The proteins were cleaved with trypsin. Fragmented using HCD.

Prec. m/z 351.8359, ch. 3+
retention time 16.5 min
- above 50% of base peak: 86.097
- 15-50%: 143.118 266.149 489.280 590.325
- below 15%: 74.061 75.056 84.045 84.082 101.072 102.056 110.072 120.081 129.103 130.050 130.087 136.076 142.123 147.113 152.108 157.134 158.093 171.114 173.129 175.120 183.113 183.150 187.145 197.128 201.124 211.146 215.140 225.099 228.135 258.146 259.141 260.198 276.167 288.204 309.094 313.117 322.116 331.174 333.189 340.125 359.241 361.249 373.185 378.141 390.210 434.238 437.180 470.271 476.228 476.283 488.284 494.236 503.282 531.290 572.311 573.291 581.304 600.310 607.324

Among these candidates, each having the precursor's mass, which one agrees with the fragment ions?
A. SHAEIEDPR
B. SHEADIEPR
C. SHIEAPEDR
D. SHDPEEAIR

D, peptide SHDPEEAIR. Ion types: b and y; matched: 2 for A, 2 for B, 2 for C and 7 for D.

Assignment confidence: 99%
Assignments: 175.120 y1 | 288.204 y2 | 359.241 y3 | 488.284 y4 | 225.099 b2 | 340.125 b3 | 437.180 b4 | 158.093 y1-NH3 | 470.271 y4-H2O | 322.116 b3-H2O | 84.045 immonium E-H2O | 86.097 immonium L/I | 102.056 immonium E | 110.072 immonium H